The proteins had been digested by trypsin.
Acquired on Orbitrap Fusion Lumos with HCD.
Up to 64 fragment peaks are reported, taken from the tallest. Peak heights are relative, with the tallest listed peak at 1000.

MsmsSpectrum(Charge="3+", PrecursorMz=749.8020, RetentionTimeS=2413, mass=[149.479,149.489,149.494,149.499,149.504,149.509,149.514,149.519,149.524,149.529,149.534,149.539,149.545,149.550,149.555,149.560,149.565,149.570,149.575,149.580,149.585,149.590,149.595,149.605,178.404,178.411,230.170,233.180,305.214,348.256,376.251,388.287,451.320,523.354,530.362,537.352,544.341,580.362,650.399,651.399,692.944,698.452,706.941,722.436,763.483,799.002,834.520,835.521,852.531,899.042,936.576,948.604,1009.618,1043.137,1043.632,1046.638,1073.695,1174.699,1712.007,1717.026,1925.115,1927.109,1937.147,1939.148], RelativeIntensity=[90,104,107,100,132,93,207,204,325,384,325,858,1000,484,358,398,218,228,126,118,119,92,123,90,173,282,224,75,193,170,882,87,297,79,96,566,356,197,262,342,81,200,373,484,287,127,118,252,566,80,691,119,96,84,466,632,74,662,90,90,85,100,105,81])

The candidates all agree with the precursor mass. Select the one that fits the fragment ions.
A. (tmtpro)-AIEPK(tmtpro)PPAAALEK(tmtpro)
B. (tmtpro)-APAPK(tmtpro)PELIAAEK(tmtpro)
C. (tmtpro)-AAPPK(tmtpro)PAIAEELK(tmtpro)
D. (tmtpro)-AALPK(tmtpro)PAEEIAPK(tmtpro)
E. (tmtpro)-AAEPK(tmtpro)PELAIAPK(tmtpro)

(tmtpro)-APAPK(tmtpro)PELIAAEK(tmtpro) (B). Ion matches (b and y): 8 for A, 19 for B, 9 for C, 4 for D and 4 for E.

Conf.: very strong, 99%
Fragment matches: 376.251 b1, 936.576 y12²⁺, 1174.699 y8, 537.352 b5²⁺, 852.531 y10²⁺, 722.436 y4, 706.941 b8²⁺, 544.341 b3, 651.399 y3, 451.320 y1, 763.483 b9²⁺, 650.399 b7²⁺, 835.521 y5, 698.452 PAPK(tmtpro) internal, 580.362 y2, 305.214 intact tag, 348.256 a1, 799.002 b10²⁺, 948.604 y6, 834.520 b11²⁺, 530.362 PK(tmtpro) internal, 899.042 b12²⁺, 1073.695 b5